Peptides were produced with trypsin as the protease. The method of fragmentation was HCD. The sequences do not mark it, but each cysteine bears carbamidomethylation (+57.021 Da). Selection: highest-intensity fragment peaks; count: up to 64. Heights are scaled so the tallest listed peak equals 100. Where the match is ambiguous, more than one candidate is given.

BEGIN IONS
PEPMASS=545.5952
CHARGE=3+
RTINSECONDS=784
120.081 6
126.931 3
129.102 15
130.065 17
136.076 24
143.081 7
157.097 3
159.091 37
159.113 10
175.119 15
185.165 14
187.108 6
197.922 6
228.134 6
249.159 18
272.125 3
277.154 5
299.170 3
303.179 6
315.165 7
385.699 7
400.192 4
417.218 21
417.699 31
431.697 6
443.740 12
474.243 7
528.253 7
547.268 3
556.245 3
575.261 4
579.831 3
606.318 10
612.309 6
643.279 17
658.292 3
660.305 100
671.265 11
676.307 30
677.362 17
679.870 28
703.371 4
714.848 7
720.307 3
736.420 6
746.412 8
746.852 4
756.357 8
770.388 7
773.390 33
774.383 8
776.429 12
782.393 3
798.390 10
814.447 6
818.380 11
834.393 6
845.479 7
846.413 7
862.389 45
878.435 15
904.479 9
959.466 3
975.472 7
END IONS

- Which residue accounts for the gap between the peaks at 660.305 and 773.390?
  For a gap of 113.085, the match is leucine or isoleucine (L/I), with residue mass 113.084.

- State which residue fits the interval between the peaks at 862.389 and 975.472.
  Between the peaks lies a gap of 113.083, matching leucine or isoleucine (L/I), for which the residue mass is 113.084.

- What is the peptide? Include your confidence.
  1. AAM[Oxidation]RETWLNENQR | confident, 99%

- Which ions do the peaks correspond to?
  660.305 [y5], 862.389 [b7], 159.091 [immonium W], 773.390 [y6], 676.307 [b6], 417.218 [y3], 643.279 [y5-NH3], 175.119 [y1], 798.390 [b7-CH4SO], 756.357 [y6-NH3], 143.081 [b2], 714.848 [y11-CH4SO 2+], 975.472 [b8], 528.253 [y4-H2O], 228.134 [LN internal], 612.309 [b6-CH4SO], 303.179 [y2], 834.393 [a7], 431.697 [b7 2+], 746.852 [y11 2+], 575.261 [b5], 400.192 [y3-NH3], 658.292 [b6-H2O], 547.268 [a5], 959.466 [y7]

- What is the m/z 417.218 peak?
  m/z 417.218 is identified as y3, representing the last 3 residues (NQR), charge 1+.

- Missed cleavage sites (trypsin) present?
  Cleavage was missed after R4, for a total of 1.